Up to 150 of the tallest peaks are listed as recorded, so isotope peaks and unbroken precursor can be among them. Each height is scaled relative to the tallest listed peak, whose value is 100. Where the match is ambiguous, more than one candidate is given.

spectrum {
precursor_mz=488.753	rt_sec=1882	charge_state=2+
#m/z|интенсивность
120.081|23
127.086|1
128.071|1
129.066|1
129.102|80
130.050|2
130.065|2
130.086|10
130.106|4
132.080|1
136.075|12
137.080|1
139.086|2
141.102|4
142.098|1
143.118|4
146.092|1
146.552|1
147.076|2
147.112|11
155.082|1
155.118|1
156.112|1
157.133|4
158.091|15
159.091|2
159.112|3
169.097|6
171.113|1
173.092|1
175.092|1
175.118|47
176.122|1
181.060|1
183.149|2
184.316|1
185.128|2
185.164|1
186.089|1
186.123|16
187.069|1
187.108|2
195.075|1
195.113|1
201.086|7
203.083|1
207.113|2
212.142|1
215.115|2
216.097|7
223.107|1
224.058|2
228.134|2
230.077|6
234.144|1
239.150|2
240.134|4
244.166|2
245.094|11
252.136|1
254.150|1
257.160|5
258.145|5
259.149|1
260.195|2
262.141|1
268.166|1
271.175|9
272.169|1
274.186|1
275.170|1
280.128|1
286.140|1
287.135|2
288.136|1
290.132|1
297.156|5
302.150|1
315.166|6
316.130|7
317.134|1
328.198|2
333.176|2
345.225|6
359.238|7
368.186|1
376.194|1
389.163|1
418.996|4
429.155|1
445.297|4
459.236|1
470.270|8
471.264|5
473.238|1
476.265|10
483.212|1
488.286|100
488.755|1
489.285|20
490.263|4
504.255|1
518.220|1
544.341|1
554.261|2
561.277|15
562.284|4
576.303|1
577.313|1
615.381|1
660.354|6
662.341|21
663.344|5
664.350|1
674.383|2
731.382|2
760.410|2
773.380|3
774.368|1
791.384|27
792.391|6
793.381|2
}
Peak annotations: 158.091: y1-NH3; 159.091: immonium W; 169.097: b2-NH3; 175.118: y1; 176.122: y1 M+1; 186.123: b2; 257.160: y2-NH3; 274.186: y2; 297.156: b3-H2O; 302.150: internal MAV; 315.166: b3; 328.198: y3-NH3; 345.225: y3; 389.163: internal WMA; 459.236: y4-NH3; 476.265: y4; 488.755: precursor^2+; 662.341: y5; 663.344: y5 M+1; 664.350: y5 M+2; 773.380: y6-H2O; 774.368: y6-NH3; 791.384: y6; 792.391: y6 M+1
Top candidate: GKEWMAVR
Assignment confidence: high
Calculated monoisotopic mass: 975.4960 Da | Explained intensity: 29% | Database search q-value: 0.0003 | Source protein: E3 ubiquitin-protein ligase RNF216 (Rnf216, P58283) | Protein positions: 21-28 | Protein's organism: Mus musculus | Measured neutral mass: 975.491 Da | Order not fixed by the main ion series: G1-K2

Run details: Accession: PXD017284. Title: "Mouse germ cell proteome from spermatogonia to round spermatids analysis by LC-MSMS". The sample comes from Mus musculus. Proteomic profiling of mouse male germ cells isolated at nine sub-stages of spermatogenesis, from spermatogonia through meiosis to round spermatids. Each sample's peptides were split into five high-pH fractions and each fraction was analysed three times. The sample: material: male germ cells; fraction: fraction 3. The digestion used trypsin. The fragmentation method was HCD, and the measurements were made on Q Exactive HF.